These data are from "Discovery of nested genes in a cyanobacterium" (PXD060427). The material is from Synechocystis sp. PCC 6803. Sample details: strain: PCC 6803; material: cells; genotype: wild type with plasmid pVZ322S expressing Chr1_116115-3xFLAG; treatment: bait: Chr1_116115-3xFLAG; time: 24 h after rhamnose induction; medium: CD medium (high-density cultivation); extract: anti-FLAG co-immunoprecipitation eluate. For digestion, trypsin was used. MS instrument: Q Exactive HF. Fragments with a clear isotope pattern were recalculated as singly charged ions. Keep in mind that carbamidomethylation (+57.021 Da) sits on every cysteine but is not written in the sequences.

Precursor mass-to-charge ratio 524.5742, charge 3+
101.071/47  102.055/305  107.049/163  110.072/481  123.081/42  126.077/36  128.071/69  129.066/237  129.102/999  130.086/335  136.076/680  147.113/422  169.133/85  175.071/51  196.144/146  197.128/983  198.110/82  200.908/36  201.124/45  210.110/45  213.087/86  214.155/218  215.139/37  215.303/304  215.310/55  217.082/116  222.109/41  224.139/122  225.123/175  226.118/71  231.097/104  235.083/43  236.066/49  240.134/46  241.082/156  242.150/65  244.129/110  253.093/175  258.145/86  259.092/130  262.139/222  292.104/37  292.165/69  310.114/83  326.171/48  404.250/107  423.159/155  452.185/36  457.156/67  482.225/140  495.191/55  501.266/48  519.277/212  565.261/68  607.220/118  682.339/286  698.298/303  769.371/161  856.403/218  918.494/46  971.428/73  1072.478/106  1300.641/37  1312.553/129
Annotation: y1 at 147.11, y3 at 404.25, y4 at 519.28, y5 at 682.34, y6 at 769.37, y7 at 856.40, y8 at 971.43, y9 at 1072.48, b2 at 242.15, y1-H2O at 129.10, y1-NH3 at 130.09, y2-H2O at 258.15, y4-H2O at 501.27, y11-H2O at 1312.55, b2-H2O at 224.14, b2-NH3 at 225.12, b4-H2O at 482.23, b6-H2O at 698.30, a1 at 101.07, a2 at 214.16, immonium E at 102.06, immonium Y at 136.08
Proposed peptide: QIEETDSSYDKEK, 99%
Formula: C65H102N16O29
Monoisotopic mass: 1570.6999 Da
Precursor mass error: +0.6 ppm
Bond coverage: 9 of 12
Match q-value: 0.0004
Protein match: Chaperonin GroEL 1 (groEL1, Q05972)
Protein positions: 350-362
Measured neutral mass: 1570.701 Da
Order not shown by the fragments: Q1-I2, K11-E12